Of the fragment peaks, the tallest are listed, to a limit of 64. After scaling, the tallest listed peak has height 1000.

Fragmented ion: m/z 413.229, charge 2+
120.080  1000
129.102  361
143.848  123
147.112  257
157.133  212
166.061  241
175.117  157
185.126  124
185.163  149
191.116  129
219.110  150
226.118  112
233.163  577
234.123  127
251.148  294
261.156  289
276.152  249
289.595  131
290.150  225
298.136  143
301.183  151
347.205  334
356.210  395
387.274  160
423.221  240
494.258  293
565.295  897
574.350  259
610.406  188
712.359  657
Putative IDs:
  IFAAFEK (99%)
Modified residues: none; Elemental formula: C41H60N8O10; Theoretical neutral mass: 824.4432 Da; Matched intensity: 62%; Cleavages seen: 6 of 6; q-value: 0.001; Neutral mass: 824.443 Da; Order not shown by the fragments: none
Marked peaks: 147.11 is y1, 276.15 is y2, 423.22 is y3, 494.26 is y4, 565.30 is y5, 712.36 is y6, 261.16 is b2, 129.10 is y1-H2O, 233.16 is a2, 191.12 is FA-CO internal, 219.11 is FA internal, 290.15 is FAA internal, 120.08 is Imm-F

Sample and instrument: Organism: Caenorhabditis elegans. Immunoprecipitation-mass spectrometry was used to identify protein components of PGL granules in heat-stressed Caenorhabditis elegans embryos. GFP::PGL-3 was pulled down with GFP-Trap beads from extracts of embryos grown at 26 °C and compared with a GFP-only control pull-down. Sample details: material: embryos; treatment: heat stress (26 °C); extract: GFP-Trap immunoprecipitation. The digest was prepared with trypsin. The fragmentation method was HCD, and the measurements were made on Orbitrap Exploris 480.